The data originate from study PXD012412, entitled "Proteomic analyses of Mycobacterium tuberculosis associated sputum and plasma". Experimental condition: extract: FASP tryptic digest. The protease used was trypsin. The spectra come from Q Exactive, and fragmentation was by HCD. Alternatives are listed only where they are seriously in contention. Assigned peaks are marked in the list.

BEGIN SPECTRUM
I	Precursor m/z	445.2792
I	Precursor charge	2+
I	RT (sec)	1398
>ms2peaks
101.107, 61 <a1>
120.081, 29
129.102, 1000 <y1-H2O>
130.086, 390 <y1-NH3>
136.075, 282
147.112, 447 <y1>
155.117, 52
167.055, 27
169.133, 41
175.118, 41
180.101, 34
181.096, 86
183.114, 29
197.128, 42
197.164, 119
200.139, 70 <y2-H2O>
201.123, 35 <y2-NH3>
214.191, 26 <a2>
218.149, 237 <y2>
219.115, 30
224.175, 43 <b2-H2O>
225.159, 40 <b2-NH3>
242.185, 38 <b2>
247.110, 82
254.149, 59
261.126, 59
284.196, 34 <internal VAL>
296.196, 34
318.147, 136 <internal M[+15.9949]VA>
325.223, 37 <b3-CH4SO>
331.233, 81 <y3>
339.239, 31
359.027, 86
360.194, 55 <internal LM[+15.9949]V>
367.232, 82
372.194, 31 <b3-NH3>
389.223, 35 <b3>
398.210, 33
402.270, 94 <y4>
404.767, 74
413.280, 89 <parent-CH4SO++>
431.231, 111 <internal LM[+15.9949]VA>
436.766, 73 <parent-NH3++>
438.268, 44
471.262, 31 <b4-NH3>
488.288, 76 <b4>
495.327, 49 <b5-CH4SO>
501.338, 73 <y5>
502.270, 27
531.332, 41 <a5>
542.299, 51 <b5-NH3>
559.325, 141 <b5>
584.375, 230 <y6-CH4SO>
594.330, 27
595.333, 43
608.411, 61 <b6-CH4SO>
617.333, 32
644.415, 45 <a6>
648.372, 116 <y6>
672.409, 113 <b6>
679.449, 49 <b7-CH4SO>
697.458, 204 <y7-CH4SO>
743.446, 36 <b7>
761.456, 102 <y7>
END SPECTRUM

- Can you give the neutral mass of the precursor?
  Result 888.544 Da; calc: (m/z − 1.00728) × 2.

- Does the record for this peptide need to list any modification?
  Yes. Modification list: oxidation on M3.

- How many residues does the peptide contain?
  Its length is 8 residues.

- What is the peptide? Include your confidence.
  KLM[+15.9949]VALAK - 0.99